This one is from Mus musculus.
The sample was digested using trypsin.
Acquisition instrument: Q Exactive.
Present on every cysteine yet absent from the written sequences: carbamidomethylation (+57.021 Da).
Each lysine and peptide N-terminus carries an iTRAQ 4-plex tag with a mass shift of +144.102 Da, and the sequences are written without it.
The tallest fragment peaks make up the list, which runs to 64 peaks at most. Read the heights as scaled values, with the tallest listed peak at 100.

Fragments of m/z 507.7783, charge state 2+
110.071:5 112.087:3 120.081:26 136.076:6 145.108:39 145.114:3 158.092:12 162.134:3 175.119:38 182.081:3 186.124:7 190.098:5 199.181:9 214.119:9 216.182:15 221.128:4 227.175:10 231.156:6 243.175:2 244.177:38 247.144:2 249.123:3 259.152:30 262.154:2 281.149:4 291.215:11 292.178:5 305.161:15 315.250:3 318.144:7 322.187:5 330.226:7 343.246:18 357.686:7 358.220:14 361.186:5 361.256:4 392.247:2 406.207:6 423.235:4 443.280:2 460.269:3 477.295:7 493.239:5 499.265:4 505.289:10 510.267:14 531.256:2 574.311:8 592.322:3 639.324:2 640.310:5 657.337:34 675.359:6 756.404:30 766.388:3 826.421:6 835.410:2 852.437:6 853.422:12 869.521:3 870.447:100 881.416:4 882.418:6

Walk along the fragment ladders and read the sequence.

Neutral mass 1013.542 Da (precursor m/z 507.7783, 2+).

From a start of water plus a proton (19.018), the y ions read from the C-terminal end:
y1 175.119: +156.101 = R
y2 322.187: +147.068 = F
y3 423.235: +101.048 = T
y4 510.267: +87.032 = S
y5 657.337: +147.070 = F
y6 756.404: +99.067 = V
Step from the last y ion to MH+: 258.15 = N with the terminal +144.10

b fragments, read from the N-terminus, starting with one proton (1.007):
b1 259.152: +258.145 = N with the terminal +144.10
b2 358.220: +99.068 = V
b3 505.289: +147.069 = F
b4 592.322: +87.033 = S
Going from the last b ion to the whole peptide (MH+ minus water): 404.22 = a gap that this step does not resolve

The match is the peptide NVFSTFR. Its calculated mass is 1013.542 Da.

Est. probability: 99%
Fragment annotation: {"tag ion": 145.11, "y1": 175.12, "y5": 657.34, "b1": 259.15, "y6": 756.40, "imm. F": 120.08, "y2-NH3": 305.16, "b2": 358.22, "y4": 510.27, "y1-NH3": 158.09, "b3": 505.29, "b4-H2O": 574.31, "a3": 477.30, "a2": 330.23, "y3-NH3": 406.21, "a1": 231.16, "b5-H2O": 675.36, "y2": 322.19, "y5-NH3": 640.31, "y4-NH3": 493.24, "internal TF-CO": 221.13, "prec-NH3++": 499.27, "y3": 423.24, "internal TF": 249.12, "imm. R-NH3": 112.09, "b4": 592.32, "internal VF": 247.14, "y5-H2O": 639.32}